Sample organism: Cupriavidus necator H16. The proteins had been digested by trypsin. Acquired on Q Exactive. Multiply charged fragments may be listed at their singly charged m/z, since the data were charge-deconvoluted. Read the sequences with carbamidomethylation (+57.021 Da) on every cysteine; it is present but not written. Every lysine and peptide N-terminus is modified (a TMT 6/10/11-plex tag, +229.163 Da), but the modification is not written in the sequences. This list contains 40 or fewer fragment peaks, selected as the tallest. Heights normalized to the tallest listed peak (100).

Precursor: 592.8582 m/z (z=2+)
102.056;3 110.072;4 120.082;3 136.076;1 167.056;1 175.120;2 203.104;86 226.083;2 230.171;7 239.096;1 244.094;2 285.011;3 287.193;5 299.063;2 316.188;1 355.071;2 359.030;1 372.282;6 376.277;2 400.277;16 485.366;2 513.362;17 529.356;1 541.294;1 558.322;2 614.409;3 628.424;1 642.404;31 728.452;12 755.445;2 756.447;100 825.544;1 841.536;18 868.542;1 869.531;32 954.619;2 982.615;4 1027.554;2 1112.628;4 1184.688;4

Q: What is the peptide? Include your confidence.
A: GILENIIPS
ID confidence: 0.99

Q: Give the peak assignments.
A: {"y_2": 203.104, "y_3": 316.188, "b_1": 287.193, "b_2": 400.277, "b_3": 513.362, "b_4": 642.404, "b_5": 756.447, "b_6": 869.531, "b_7": 982.615, "a_2": 372.282, "a_3": 485.366, "a_4": 614.409, "a_5": 728.452, "a_6": 841.536, "a_7": 954.619, "EN-H2O internal": 226.083, "EN internal": 244.094, "immonium E": 102.056, "tag ion": 230.171}

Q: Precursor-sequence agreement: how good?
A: Calculation gives m/z 592.8580, hence an error of +0.3 ppm.

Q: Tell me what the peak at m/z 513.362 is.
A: mz=513.362; ion=b_3; description=the first 3 residues (GIL), charge 1+

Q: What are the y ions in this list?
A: y2 and y3.